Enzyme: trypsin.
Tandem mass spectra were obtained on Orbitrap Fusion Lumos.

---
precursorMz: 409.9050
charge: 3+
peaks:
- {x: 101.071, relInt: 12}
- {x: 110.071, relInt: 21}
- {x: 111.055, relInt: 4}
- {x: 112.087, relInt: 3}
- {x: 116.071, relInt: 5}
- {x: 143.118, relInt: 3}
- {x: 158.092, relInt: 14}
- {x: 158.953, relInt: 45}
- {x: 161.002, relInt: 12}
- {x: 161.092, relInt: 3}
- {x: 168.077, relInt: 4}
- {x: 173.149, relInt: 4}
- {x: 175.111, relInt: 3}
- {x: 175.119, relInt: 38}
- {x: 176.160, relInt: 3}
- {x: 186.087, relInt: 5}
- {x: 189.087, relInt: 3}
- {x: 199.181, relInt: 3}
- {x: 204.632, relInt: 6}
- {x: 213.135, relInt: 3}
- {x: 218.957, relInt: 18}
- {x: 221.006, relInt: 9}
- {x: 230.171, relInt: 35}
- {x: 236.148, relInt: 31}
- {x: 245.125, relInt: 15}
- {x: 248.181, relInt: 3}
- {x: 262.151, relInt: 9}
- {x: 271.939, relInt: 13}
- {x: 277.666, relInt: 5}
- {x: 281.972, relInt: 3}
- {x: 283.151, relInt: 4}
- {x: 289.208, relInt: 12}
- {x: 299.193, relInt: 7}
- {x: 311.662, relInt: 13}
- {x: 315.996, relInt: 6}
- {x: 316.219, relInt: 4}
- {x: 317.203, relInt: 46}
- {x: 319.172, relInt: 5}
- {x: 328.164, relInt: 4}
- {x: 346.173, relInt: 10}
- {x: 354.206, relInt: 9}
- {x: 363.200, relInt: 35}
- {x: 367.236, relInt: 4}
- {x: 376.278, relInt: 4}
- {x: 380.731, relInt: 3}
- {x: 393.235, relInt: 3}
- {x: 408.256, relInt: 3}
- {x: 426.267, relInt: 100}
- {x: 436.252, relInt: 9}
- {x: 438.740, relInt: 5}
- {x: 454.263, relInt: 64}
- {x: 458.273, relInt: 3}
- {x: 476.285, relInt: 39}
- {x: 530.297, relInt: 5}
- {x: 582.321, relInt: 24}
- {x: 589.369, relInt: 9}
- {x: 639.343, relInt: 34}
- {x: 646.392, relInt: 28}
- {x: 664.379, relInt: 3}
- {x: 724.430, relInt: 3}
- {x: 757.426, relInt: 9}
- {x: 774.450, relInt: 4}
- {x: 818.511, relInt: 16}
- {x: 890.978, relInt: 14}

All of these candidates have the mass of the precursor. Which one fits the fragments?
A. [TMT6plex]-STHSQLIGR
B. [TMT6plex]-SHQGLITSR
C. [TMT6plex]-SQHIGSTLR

B, i.e. [TMT6plex]-SHQGLITSR.

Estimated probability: 99%
Annotation: 175.119 -> y1; 262.151 -> y2; 363.200 -> y3; 476.285 -> y4; 589.369 -> y5; 646.392 -> y6; 774.450 -> y7; 317.203 -> b1; 454.263 -> b2; 582.321 -> b3; 639.343 -> b4; 158.092 -> y1-NH3; 245.125 -> y2-NH3; 346.173 -> y3-NH3; 458.273 -> y4-H2O; 757.426 -> y7-NH3; 436.252 -> b2-H2O; 283.151 -> b3-NH3++; 311.662 -> b4-NH3++; 289.208 -> a1; 426.267 -> a2; 161.092 -> internal-TS-CO; 186.087 -> internal-QG; 189.087 -> internal-TS; 101.071 -> imm. Q; 110.071 -> imm. H; 112.087 -> imm. R-NH3; 230.171 -> intact tag